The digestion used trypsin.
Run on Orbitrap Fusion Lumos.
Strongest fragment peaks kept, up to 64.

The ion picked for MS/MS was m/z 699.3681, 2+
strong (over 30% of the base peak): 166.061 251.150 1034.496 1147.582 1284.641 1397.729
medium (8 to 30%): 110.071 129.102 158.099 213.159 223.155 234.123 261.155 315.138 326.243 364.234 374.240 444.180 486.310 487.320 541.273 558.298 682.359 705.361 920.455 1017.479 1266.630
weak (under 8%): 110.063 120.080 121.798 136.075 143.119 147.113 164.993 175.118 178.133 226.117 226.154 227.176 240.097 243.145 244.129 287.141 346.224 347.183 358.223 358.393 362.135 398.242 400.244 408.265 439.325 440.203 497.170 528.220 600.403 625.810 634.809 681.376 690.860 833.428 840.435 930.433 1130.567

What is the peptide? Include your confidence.
IHLNSQFPGTQR
Probability: 0.99

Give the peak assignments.
110.071,imm(H)
120.080,imm(F)
175.118,y_1
223.155,a_2
251.150,b_2
346.224,b_3-H2O
347.183,b_6++
364.234,b_3
541.273,y_5-NH3
558.298,y_5
705.361,y_6
833.428,y_7
840.435,b_7
920.455,y_8
1017.479,y_9-NH3
1034.496,y_9
1147.582,y_10
1266.630,y_11-H2O
1284.641,y_11
1397.729,p

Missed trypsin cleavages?
No.